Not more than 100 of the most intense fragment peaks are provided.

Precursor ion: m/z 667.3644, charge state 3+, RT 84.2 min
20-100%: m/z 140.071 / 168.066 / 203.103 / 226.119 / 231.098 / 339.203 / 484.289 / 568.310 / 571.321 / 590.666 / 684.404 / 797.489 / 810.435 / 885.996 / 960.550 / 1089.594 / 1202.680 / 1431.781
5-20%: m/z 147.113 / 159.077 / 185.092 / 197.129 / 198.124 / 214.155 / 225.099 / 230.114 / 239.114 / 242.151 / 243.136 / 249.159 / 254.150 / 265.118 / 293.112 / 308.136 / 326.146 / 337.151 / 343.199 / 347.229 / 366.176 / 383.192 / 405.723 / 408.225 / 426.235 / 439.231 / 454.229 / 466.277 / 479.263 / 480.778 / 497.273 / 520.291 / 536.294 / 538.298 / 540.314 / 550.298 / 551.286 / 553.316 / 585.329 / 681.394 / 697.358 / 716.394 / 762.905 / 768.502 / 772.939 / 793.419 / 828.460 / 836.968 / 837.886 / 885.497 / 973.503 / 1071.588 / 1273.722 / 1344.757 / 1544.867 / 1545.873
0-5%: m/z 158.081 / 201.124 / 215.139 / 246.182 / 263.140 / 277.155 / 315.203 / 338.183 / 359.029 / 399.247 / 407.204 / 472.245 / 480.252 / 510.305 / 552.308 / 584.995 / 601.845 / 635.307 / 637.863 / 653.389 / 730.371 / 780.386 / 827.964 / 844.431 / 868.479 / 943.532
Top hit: TEPQLSAAIEYLLSHTVK
Assignment confidence: high
Theoretical neutral mass: 1999.0626 Da; Cleavages seen: 16 of 17; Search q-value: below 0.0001; Observed mass: 1999.071 Da; Order not shown by the fragments: T1-E2
Marked peaks: internal PQ 226.119 | a2 203.103 | y6 684.404 | y5 571.321 | internal PQLSAA 568.310 | y8 960.550 | b2 231.098 | y9 1089.594 | y7 797.489 | internal PQL 339.203 | y16++ M+1 885.996 | y4 484.289 | y16+++ 590.666 | y13 1431.781 | y10 1202.680 | y16++ 885.497 | internal PQ-CO 198.124 | y14 M+1 1545.873 | y11 1273.722 | y14 1544.867 | internal LSAA 343.199 | internal PQLS 426.235 | internal PQLSA 497.273 | y3 347.229 | y1 147.113 | y12 1344.757 | y14++ 772.939 | y13++ 716.394 | y8++ 480.778 | internal SA 159.077 | y9-H2O 1071.588 | internal SAA 230.114 | y4-H2O 466.277 | y15-NH3++ 828.460 | internal SHT 326.146 | internal HT 239.114 | y9-H2O++ 536.294 | b5-H2O 551.286 | internal QL-CO 214.155 | internal LSHT 439.231 | internal SH 225.099 | y15++ 836.968 | internal EY 293.112 | internal EY-CO 265.118 | internal SHT-H2O 308.136 | internal IE 243.136 | internal QL 242.151 | y2 246.182 | internal LSH 338.183 | y5-H2O++ 277.155 | y7++ 399.247 | b8-H2O 780.386 | internal IE-CO 215.139 | y15-H2O++ 827.964 | y10++ 601.845 | internal LS 201.124 | y8-NH3 943.532

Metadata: Protease for the digest: trypsin. Fragmentation technique: HCD.